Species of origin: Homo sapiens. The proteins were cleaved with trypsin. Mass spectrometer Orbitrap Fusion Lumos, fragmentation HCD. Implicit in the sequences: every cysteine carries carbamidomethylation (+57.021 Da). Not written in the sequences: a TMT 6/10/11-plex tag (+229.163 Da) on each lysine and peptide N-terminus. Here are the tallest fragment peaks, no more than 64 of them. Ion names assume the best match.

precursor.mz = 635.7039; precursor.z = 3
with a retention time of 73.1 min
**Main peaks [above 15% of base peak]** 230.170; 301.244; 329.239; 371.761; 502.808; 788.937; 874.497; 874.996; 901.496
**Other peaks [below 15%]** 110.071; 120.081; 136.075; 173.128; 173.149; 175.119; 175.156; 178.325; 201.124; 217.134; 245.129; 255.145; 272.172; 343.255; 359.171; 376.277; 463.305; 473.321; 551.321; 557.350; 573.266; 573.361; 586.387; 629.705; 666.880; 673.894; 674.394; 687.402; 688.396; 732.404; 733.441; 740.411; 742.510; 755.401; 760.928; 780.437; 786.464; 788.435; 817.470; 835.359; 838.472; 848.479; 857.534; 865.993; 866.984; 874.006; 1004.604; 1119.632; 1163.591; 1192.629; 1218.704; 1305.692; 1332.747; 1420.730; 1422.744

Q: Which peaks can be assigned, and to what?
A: y1 (175.12), y2 (272.17), y4 (742.51), y4++ (371.76), y5 (857.53), y6 (1004.60), y6++ (502.81), y7 (1119.63), y8 (1218.70), y9 (1332.75), y9++ (666.88), y10++ (740.41), y11++ (788.94), b1 (329.24), b3 (573.36), b4 (687.40), b5 (786.46), b6 (901.50), b8 (1163.59), b9++ (760.93), b10++ (817.47), b11++ (865.99), y2-NH3 (255.15), y7-H2O++ (551.32), a1 (301.24), precursor-H2O+++ (629.71), int PF-CO (217.13), int PF (245.13), int PFN (359.17), int PFNVD (573.27), int FDKL (733.44), immonium F (120.08), cleaved tag (230.17)

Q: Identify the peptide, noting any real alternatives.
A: VPFNVDFDKLPR - confident